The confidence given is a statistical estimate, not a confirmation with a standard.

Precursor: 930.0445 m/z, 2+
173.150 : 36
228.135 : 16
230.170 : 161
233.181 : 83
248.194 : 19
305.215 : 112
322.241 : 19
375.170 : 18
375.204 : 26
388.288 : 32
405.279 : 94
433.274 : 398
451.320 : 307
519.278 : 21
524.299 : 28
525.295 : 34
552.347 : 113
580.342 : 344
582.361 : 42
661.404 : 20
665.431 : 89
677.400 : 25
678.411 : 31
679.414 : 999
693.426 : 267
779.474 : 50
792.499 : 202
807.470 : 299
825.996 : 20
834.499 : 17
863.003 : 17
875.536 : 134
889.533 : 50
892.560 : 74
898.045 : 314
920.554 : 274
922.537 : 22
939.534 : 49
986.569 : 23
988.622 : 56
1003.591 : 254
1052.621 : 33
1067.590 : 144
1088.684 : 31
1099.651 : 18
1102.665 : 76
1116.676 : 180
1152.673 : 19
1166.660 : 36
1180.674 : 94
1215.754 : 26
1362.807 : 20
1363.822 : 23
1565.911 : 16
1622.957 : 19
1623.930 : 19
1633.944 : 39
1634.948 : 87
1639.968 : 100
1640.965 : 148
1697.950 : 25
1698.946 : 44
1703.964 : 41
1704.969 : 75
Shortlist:
  (tmtpro)-QFINLM(ox)LPMK(tmtpro) (prob. 99%)
Chemical formula: C73[13C]14H145N15[15N]4O20S2 | Calculated mass: 1858.0706 Da | Precursor mass error: +2.1 ppm | Backbone bonds with an ion: 9 of 9 | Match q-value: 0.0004 | From protein: DNA-dependent protein kinase catalytic subunit (PRKDC, P78527) | Protein positions: 3966-3975 | Taxon: Homo sapiens | Measured neutral mass: 1858.074 Da | Residues the ladder does not order: none
Fragment ions: 451.320 y1 | 582.361 y2 | 679.414 y3 | 792.499 y4 | 939.534 y5 | 1052.621 y6 | 1166.660 y7 | 433.274 b1 | 580.342 b2 | 693.426 b3 | 807.470 b4 | 920.554 b5 | 1067.590 b6 | 1180.674 b7 | 661.404 y3-H2O | 875.536 y5-CH4SO | 988.622 y6-CH4SO | 1102.665 y7-CH4SO | 1215.754 y8-CH4SO | 1362.807 y9-CH4SO | 1003.591 b6-CH4SO | 1116.676 b7-CH4SO | 405.279 a1 | 552.347 a2 | 665.431 a3 | 779.474 a4 | 892.560 a5 | 1152.673 a7 | 898.045 precursor-CH4SO++ | 228.135 internal IN | 375.170 internal NLM(ox) | 375.204 internal FIN | 305.215 whole tag | 1363.822 y9-CH4SO isotope

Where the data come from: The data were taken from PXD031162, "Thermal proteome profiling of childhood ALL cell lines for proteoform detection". Sampled organism(s): Homo sapiens. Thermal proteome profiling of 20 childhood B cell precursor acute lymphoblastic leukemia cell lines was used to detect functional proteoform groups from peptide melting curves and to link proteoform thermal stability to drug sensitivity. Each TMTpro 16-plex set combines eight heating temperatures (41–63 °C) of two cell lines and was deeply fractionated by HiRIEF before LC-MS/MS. Conditions of this sample: material: cells; health: childhood B cell precursor acute lymphoblastic leukemia; extract: soluble protein after heat treatment; fraction: 56. Enzymatic digestion was performed using trypsin. Instrument and fragmentation method: Q Exactive HF, HCD.